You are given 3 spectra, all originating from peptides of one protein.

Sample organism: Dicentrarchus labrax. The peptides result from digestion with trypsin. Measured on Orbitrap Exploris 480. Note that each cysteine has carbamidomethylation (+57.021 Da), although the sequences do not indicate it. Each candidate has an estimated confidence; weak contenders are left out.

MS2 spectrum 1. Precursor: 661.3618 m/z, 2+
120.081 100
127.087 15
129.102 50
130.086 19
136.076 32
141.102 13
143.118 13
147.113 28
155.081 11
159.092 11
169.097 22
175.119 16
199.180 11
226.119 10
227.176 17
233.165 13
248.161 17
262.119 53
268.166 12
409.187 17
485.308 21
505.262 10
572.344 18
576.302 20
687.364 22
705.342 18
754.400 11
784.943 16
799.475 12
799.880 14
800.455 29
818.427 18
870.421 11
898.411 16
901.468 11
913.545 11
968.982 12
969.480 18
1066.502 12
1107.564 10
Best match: FNFILN[+0.9840]SPIQK
P(correct): 0.99
Peak identities:
120.081 → imm F
129.102 → y1-H2O+
130.086 → y1-NH3+
147.113 → y1+
199.180 → int IL-CO
227.176 → int IL
262.119 → b2+
409.187 → b3+
485.308 → y4+
572.344 → y5+
687.364 → y6+
800.455 → y7+
913.545 → y8+

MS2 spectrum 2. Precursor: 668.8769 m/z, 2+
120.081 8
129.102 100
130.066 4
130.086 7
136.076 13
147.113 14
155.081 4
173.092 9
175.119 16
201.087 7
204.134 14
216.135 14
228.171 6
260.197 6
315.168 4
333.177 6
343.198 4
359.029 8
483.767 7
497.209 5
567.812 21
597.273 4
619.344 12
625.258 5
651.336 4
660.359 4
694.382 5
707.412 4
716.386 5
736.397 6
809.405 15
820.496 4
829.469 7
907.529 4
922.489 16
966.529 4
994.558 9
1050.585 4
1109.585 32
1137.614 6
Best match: VKDSSLNYGILK
P(correct): 0.99
Peak identities:
129.102 → y1-H2O+
130.086 → y1-NH3+
136.076 → imm Y
147.113 → y1+
228.171 → b2+
260.197 → y2+
315.168 → int SLN
343.198 → b3+
619.344 → y11++
660.359 → precursor-NH3++
707.412 → y6+
820.496 → y7+
907.529 → y8+
994.558 → y9+
1109.585 → y10+

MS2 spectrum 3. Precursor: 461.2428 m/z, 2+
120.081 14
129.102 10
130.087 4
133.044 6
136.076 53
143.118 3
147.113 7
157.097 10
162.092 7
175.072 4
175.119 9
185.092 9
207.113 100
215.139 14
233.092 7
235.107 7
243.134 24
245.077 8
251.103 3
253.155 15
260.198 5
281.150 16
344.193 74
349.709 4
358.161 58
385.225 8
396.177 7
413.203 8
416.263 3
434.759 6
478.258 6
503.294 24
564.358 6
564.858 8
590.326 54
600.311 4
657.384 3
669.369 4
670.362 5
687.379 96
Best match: SFPSSLQR
P(correct): 0.99
Peak identities:
120.081 → imm F
157.097 → int PS-CO
175.072 → int SS
175.119 → y1+
185.092 → int PS
207.113 → a2+
235.107 → b2+
344.193 → y6++
416.263 → y3+
503.294 → y4+
590.326 → y5+
669.369 → y6-H2O+
687.379 → y6+

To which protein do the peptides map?
Complement component c3-1 (C3, F8R8R0).